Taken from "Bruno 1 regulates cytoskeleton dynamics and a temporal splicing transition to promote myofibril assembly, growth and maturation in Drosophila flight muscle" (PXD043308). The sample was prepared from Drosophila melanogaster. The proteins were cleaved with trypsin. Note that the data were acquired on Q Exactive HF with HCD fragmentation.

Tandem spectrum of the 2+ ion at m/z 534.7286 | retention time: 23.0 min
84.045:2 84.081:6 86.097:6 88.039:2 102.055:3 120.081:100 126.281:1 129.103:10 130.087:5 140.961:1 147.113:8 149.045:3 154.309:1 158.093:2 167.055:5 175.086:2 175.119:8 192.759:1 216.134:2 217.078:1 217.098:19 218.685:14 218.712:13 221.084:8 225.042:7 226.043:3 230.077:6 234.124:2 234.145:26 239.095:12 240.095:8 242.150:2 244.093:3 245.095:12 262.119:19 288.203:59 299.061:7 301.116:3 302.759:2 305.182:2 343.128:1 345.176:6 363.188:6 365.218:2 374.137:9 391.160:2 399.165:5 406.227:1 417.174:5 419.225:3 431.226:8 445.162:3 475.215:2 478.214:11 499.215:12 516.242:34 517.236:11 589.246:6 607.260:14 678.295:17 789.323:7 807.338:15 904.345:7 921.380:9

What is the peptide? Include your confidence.
FNEAQ(+0.98)DESK, 0.99

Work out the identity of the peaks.
84.045 (imm E-H2O) | 84.081 (imm K-NH3) | 88.039 (imm D) | 102.055 (imm E) | 120.081 (imm F) | 129.103 (y1-H2O) | 130.087 (y1-NH3) | 147.113 (y1) | 216.134 (y2-H2O) | 234.124 (a2) | 234.145 (y2) | 244.093 (int NE) | 245.095 (b2-NH3) | 262.119 (b2) | 345.176 (y3-H2O) | 363.188 (y3) | 374.137 (b3-NH3) | 391.160 (b3) | 478.214 (y4) | 589.246 (y5-H2O) | 607.260 (y5) | 678.295 (y6) | 789.323 (y7-H2O) | 807.338 (y7) | 921.380 (y8)

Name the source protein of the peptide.
ATP synthase subunit alpha, mitochondrial (blw, P35381), residues 231 to 239.

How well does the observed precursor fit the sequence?
Error in ppm: +1.8 (calculated m/z 534.7276).